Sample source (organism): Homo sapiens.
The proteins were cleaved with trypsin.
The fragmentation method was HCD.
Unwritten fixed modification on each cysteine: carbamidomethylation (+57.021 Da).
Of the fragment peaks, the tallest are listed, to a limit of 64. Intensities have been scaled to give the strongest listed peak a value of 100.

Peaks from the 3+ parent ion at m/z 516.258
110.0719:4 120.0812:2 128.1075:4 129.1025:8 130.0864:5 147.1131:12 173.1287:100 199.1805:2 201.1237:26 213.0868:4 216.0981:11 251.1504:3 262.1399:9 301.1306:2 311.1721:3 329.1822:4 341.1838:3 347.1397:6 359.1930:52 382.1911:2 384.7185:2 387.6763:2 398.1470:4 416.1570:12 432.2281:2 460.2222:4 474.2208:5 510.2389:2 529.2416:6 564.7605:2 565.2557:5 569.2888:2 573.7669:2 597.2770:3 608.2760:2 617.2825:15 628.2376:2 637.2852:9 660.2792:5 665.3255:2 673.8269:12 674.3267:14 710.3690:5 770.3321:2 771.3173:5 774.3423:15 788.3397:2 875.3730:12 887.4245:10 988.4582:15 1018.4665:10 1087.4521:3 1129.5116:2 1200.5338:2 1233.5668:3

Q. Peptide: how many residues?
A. 13 residues.

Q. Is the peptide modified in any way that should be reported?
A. Yes, list deamidation on N12.

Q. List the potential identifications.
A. SLLSQMLHYDPN[+0.9840]K - 0.99

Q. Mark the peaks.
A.
- a2, 173.1287
- y3, 359.1930
- b2, 201.1237
- y6, 774.3423
- y10^2+, 617.2825
- y11^2+ M+1, 674.3267
- internal HYD, 416.1570
- y1, 147.1131
- y11^2+, 673.8269
- internal SQ, 216.0981
- y7, 887.4245
- y8, 1018.4665
- y5, 637.2852
- y2, 262.1399
- y1-H2O, 129.1025
- internal LHYD, 529.2416
- internal SQM, 347.1397
- y1-NH3, 130.0864
- y9-NH3^2+, 565.2557
- y4, 474.2208
- immonium H, 110.0719
- internal LSQ, 329.1822
- internal DP, 213.0868
- internal LSQM, 460.2222
- internal LSQ-H2O, 311.1721
- y3-H2O, 341.1838
- internal LH, 251.1504
- y10, 1233.5668
- y9-H2O^2+, 564.7605
- internal MLH, 382.1911
- y9^2+, 573.7669
- y6^2+, 387.6763
- internal HY, 301.1306
- y10-H2O^2+, 608.2760

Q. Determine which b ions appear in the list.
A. b2.

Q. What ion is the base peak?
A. The ion a2 gives the peak at m/z 173.1287; it corresponds to the first 2 residues (SL), charge 1+, minus CO.

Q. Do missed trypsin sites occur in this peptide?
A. No missed cleavages.

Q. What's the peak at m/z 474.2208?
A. At m/z 474.2208 the ion is y4, which denotes the last 4 residues (DPNK), charge 1+.